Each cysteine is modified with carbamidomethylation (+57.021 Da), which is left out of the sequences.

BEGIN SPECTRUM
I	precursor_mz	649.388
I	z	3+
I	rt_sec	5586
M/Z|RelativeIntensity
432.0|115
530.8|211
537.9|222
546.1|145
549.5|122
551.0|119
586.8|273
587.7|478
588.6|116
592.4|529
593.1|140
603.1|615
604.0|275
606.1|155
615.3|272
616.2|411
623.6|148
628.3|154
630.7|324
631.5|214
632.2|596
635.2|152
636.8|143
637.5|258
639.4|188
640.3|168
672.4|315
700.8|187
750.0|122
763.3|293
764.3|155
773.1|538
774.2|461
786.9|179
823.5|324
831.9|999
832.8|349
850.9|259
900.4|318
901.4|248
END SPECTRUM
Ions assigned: 432.0: y3, 546.1: y4, 603.1: y5, 773.1: y7, 592.4: y11(2+), 831.9: y16(2+), 551.0: b6, 763.3: b8, 530.8: b11(2+), 587.7: b12(2+), 616.2: b13(2+), 672.4: b14(2+), 700.8: b15(2+), 850.9: b17(2+), 900.4: b18(2+), 604.0: y5 iso1, 764.3: b8 iso1
Shortlist:
1) LAVPGILVPEALGLGNWVK (prob. 0.60)
2) LAVPGIIVPEALGLGNWVK (prob. 0.30)

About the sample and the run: Proteolytic enzyme: trypsin. Peptides were fragmented with CID. Fragment masses are of low resolution, good to about 0.5 m/z.